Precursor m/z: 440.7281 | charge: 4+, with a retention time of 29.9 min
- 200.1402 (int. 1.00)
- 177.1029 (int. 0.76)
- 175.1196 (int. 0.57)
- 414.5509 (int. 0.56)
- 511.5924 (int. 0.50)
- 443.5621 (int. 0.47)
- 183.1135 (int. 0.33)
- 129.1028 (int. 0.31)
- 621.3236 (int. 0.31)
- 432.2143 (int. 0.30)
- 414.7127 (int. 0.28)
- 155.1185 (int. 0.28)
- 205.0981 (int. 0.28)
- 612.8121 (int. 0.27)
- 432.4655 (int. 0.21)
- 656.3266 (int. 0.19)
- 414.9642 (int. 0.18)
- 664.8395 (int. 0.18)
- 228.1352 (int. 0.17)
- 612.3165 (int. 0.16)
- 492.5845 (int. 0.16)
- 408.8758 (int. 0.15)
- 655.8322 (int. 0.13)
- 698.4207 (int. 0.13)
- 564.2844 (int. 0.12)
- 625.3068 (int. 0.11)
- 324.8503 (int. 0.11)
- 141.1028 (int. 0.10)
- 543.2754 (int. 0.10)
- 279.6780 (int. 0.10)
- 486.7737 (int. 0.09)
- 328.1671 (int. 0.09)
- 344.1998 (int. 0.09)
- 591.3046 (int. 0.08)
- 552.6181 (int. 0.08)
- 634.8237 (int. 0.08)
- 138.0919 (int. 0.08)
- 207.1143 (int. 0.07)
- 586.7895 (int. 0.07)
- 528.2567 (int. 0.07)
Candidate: NLGFSPGDREENIRR, 99%
Modifications: none | Elemental formula: C73H118N26O25 | Cleavages seen: 8 of 14 | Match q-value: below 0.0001 | Taxon: Homo sapiens | Measured neutral mass: 1758.883 Da
Explained peaks: [(175.1196, "y_1"), (177.1029, "GF-CO internal"), (200.1402, "a_2"), (205.0981, "GF internal"), (228.1352, "b_2"), (279.6780, "y_4++"), (324.8503, "y_7+++"), (344.1998, "y_5++"), (414.5509, "y_10+++"), (443.5621, "y_11+++"), (486.7737, "y_7++"), (492.5845, "y_12+++"), (511.5924, "y_13+++"), (564.2844, "y_9-NH3++"), (612.3165, "y_10-H2O++"), (612.8121, "y_10-NH3++"), (621.3236, "y_10++"), (655.8322, "y_11-H2O++"), (656.3266, "y_11-NH3++"), (664.8395, "y_11++")]

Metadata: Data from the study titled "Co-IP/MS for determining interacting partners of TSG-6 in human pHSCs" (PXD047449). Origin (species): Homo sapiens. Conditions of this sample: material: primary hepatic stellate cells; treatment: recombinant His-tagged TSG-6; time: 2 h; extract: anti-His tag co-immunoprecipitation. The digestion used trypsin. Spectra were acquired by HCD fragmentation; the instrument was Orbitrap Fusion.